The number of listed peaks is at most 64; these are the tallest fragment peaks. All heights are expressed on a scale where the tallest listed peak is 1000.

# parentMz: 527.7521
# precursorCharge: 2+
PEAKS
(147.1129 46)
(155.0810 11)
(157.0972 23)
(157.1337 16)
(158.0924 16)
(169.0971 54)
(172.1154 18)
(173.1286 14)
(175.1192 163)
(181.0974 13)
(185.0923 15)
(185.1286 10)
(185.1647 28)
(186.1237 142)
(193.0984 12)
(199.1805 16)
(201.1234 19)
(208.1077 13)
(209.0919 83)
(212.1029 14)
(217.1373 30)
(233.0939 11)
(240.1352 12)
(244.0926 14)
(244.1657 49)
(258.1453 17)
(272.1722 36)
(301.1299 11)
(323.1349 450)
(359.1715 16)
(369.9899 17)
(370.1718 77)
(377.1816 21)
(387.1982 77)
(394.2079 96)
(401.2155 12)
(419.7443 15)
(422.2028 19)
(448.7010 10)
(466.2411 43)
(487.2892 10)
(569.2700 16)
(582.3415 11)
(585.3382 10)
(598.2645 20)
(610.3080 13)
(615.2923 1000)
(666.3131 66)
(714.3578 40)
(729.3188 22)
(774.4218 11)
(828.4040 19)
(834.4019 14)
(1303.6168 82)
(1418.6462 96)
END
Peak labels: y1 (175.12); y3 (387.20); y5 (615.29); y6 (714.36); y7 (828.40); y1-NH3 (158.09); y3-NH3 (370.17); y5-NH3 (598.26); b2-H2O (209.09); b3-H2O (323.13); b4-H2O (422.20); PN internal (212.10)
Plausible peptides:
- EPNVPMPDR	high, 99%
PTMs: none | Calculated mass: 1053.4913 Da | Matched intensity: 62% | Backbone bonds with an ion: 5 of 8 | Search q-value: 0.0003 | Protein: 1-phosphatidylinositol 4,5-bisphosphate phosphodiesterase beta-3 (Plcb3, P51432) | Taxon: Mus musculus | Measured neutral mass: 1053.490 Da | Residues the ladder does not order: E1-P2, P5-M6, P7-D8

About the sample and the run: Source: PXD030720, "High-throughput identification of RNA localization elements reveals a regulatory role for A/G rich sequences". This one is from Mus musculus. Sample details: material: RNA pull-down eluate from differentiated neuronal cell lysate; extract: desthiobiotinylated RNA affinity purification. Protease for the digest: trypsin. The peptides were measured on Q Exactive HF. Multiply charged fragments may be listed at their singly charged m/z, since the data were charge-deconvoluted.